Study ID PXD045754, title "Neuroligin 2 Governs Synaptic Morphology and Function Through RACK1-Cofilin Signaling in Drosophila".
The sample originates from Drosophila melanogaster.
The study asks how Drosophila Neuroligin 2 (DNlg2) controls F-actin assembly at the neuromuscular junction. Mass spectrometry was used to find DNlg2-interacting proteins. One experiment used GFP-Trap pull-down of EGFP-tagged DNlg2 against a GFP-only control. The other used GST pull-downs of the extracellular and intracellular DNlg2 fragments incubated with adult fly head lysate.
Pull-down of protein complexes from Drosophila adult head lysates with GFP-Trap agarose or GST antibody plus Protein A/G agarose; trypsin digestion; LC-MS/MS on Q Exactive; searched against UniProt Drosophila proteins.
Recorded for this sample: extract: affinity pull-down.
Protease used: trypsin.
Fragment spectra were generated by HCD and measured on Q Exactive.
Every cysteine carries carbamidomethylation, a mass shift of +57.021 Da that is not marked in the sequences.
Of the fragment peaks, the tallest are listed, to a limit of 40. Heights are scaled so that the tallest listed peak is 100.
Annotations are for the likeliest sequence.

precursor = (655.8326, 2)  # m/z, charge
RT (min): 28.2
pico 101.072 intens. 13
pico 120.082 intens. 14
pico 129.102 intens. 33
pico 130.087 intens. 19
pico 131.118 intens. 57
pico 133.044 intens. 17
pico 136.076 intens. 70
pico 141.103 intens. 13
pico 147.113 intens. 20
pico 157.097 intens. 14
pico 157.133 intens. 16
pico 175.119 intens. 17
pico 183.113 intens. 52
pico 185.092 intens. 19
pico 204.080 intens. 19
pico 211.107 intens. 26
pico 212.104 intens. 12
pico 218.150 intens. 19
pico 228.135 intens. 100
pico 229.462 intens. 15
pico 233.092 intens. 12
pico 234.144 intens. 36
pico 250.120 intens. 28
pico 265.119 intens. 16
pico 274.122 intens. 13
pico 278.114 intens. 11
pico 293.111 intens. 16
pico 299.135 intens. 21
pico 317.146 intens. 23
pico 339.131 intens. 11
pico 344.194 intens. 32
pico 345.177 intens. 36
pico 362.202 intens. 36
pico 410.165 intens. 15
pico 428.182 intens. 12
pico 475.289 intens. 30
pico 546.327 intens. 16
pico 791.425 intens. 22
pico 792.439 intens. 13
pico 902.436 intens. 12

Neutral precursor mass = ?
1309.651 Da. Working: subtract the proton mass 1.00728 from the m/z, then multiply by 2.

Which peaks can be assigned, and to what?
147.113 is y1 | 234.144 is y2 | 362.202 is y3 | 475.289 is y4 | 546.327 is y5 | 791.425 is y8 | 228.135 is b2 | 129.102 is y1-18 | 130.087 is y1-17 | 344.194 is y3-18 | 345.177 is y3-17 | 211.107 is b2-17 | 250.120 is internal NY-28 | 278.114 is internal NY | 317.146 is internal SGTA | 101.072 is imm. Q | 136.076 is imm. Y

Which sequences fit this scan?
INYESGTAIQSK - very strong, 99%

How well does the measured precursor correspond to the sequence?
The m/z calculates to 655.8330, so the error is -0.6 ppm.